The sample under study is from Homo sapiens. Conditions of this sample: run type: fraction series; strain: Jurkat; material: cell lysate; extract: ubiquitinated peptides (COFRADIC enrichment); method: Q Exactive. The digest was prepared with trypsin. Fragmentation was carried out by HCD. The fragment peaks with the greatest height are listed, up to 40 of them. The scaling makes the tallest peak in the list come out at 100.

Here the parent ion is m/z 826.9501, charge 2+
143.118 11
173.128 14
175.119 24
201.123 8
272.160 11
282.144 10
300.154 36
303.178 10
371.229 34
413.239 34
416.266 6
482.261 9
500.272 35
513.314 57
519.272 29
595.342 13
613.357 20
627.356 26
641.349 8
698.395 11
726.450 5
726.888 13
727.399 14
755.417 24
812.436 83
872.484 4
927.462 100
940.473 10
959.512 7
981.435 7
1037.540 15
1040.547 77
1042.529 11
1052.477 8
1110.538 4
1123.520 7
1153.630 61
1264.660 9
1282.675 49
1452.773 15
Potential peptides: {"[+42.0106]-TVKELLDGGANPLQR": "85%", "TVK[+42.0106]ELLDGGANPLQR": "10%"}
Same sequence; the site is what is uncertain.
Modifications: acetylation on the N-terminus
Formula: C71H121N21O24
Explained intensity: 70%
Backbone bonds with an ion: 12 of 14
From protein: Mitochondrial disaggregase (CLPB, Q9H078)
Position in protein: 281-295
Protein's organism: Homo sapiens
Residues whose order the peaks leave open: T1-K3
Peak identities, taking the likeliest candidate: y1 175.12 | y2 303.18 | b3 371.23 | y3 416.27 | b4-H2O 482.26 | b4 500.27 | y4 513.31 | b5-H2O 595.34 | b5 613.36 | y5 627.36 | y6 698.40 | y7 755.42 | y8 812.44 | y9 927.46 | y10 1040.55 | y11 1153.63 | y12-H2O 1264.66 | y12 1282.68